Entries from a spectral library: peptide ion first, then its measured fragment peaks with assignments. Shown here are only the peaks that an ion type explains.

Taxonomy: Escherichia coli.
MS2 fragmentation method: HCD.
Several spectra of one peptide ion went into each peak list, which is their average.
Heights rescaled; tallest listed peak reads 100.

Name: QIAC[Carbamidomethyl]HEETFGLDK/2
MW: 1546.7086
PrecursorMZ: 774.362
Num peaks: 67
110.072 22 imm H
120.081 20 imm F
129.102 42 y1-H2O+
130.086 36 y1-NH3+
133.043 20 imm C(cam)
143.118 4 int. GL-CO
147.113 60 y1+
171.113 4 int. GL
204.080 5 int. AC[Carbamidomethyl]-CO
214.155 78 a2+
224.139 14 b2-H2O+
225.123 6 b2-NH3+
229.119 2 int. LD
232.075 5 int. AC[Carbamidomethyl]
242.150 24 b2+
244.129 11 y2-H2O+
245.113 6 y2-NH3+
262.140 76 y2+
267.109 5 int. HE
270.102 3 int. C[Carbamidomethyl]H-CO
286.139 4 int. GLD
295.176 12 b3-H2O+
296.160 7 b3-NH3+
298.096 6 int. C[Carbamidomethyl]H
313.187 18 b3+
369.133 4 int. AC[Carbamidomethyl]H
375.224 13 y3+
432.245 34 y4+
433.209 6 int. FGLD
455.207 5 b4-H2O+
473.218 2 b4+
498.177 4 int. AC[Carbamidomethyl]HE
538.256 11 y9++
578.248 4 b10-H2O++
579.314 17 y5+
593.249 12 b5-NH3+
610.274 4 b5+
618.271 8 y10++
653.790 15 y11++
680.361 20 y6+
710.331 5 y12++
721.309 5 b6-H2O+
722.293 16 b6-NH3+
739.321 3 b6+
765.356 47 precursor-H2O++
765.851 100 precursor-NH3++
791.392 3 y7-H2O+
809.404 19 y7+
850.349 5 b7-H2O+
851.336 16 b7-NH3+
920.437 5 y8-H2O+
938.447 30 y8+
951.398 4 b8-H2O+
952.384 12 b8-NH3+
969.409 3 b8+
1075.505 31 y9+
1098.469 4 b9-H2O+
1099.457 6 b9-NH3+
1155.489 6 b10-H2O+
1156.475 19 b10-NH3+
1173.501 5 b10+
1235.535 17 y10+
1268.573 5 b11-H2O+
1269.563 8 b11-NH3+
1306.573 40 y11+
1383.606 5 b12-H2O+
1384.582 10 b12-NH3+
How sure: very strong

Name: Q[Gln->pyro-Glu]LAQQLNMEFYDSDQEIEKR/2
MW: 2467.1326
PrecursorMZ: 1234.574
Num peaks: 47
175.120 36 y1+
200.104 36 int. AQ
228.135 5 int. LN
242.150 5 int. QL
257.125 23 int. QQ
268.166 10 a3+
296.162 25 b3+
303.215 35 y2+
311.137 18 int. FY
313.188 22 int. LAQ
328.163 19 int. AQQ
356.194 10 int. QLN
396.226 10 a4+
424.220 59 b4+
432.259 26 y3+
535.253 13 b5-NH3+
545.344 16 y4+
552.279 100 b5+
637.366 4 a6+
648.338 7 b6-NH3+
665.364 66 b6+
674.386 10 y5+
762.380 5 b7-NH3+
779.407 14 b7+
785.420 6 y6-NH3+
802.445 45 y6+
893.419 7 b8-NH3+
902.398 8 y14++
910.448 46 b8+
917.471 11 y7+
958.940 9 y15++
1004.504 61 y8+
1022.466 7 b9-NH3+
1039.490 8 b9+
1078.489 8 y17-NH3++
1119.531 43 y9+
1282.596 52 y10+
1412.650 5 y11-NH3+
1429.664 63 y11+
1540.697 10 y12-H2O+
1558.709 49 y12+
1689.750 36 y13+
1786.774 14 y14-NH3+
1803.802 60 y14+
1899.854 6 y15-NH3+
1916.887 25 y15+
2044.938 6 y16+
How sure: very strong

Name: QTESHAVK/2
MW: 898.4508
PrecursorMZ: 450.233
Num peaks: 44
101.071 17 a1+
101.107 3 imm K
102.055 27 imm E
110.071 47 imm H
129.102 76 y1-H2O+
130.086 68 y1-NH3+
143.118 7 int. AV-CO
147.113 100 y1+
171.113 5 int. AV
181.109 4 int. HA-CO
197.103 6 int. SH-CO
209.103 16 int. HA
212.103 11 b2-H2O+
213.087 13 b2-NH3+
225.098 15 int. SH
228.171 4 y2-H2O+
230.113 4 b2+
246.181 27 y2+
271.158 6 y5++
283.121 60 b5-H2O++
296.135 23 int. SHA
308.171 6 int. HAV
317.218 28 y3+
318.640 38 b6-H2O++
326.674 8 y6-H2O++
336.129 11 int. ESH-H2O
341.146 5 b3-H2O+
354.141 11 int. ESH
395.203 10 int. SHAV
425.177 19 int. ESHA
428.177 9 b4-H2O+
441.227 37 precursor-H2O++
441.722 40 precursor-NH3++
454.276 15 y4+
455.189 4 int. TESH
541.309 27 y5+
565.236 20 b5-H2O+
566.221 36 b5-NH3+
636.273 20 b6-H2O+
637.259 32 b6-NH3+
652.342 8 y6-H2O+
670.351 21 y6+
736.331 9 b7-NH3+
771.399 11 y7+
How sure: very strong

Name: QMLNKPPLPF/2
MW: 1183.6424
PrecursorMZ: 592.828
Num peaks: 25
84.045 13 imm Q-NH3
84.081 7 imm K-NH3
86.097 62 imm L/I
101.071 8 a1+
104.053 3 imm M
120.081 65 imm F
166.086 4 y1+
228.134 4 int. LN
232.111 11 a2+
242.096 9 b2-H2O+
243.079 2 b2-NH3+
260.106 7 b2+
263.139 100 y2+
355.180 3 b3-H2O+
373.190 3 b3+
436.291 6 int. KPPL
469.223 4 b4-H2O+
570.328 28 y5+
597.318 7 b5-H2O+
695.354 5 b6-NH3+
698.423 3 y6+
812.466 5 y7+
904.506 6 b8-H2O+
905.496 7 b8-NH3+
925.549 4 y8+
How sure: very strong